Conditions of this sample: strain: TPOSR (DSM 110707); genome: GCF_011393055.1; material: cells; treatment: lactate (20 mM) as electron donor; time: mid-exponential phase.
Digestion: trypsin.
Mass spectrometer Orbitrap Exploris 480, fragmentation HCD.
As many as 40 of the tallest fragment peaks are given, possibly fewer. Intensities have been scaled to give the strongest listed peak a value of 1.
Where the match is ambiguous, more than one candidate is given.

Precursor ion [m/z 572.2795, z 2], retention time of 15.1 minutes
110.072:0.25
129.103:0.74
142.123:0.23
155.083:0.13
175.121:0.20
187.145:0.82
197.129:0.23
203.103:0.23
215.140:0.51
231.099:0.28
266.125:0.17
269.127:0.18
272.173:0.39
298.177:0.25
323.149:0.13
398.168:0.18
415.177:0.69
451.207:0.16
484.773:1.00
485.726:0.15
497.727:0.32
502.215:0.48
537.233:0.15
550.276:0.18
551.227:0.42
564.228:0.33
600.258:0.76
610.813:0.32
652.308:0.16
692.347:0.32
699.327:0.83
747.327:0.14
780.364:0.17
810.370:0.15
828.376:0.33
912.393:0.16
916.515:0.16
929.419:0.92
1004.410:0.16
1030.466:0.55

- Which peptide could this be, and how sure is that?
  ITTEVGQHQM (99%)

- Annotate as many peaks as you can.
  immonium H 110.072, a2 187.145, b2-H2O 197.129, internal TT 203.103, b2 215.140, internal TE 231.099, internal QH 266.125, b3-H2O 298.177, internal GQH 323.149, y3 415.177, internal GQHQ 451.207, y5 600.258, y6 699.327, y7 828.376, y8-NH3 912.393, y8 929.419, y9 1030.466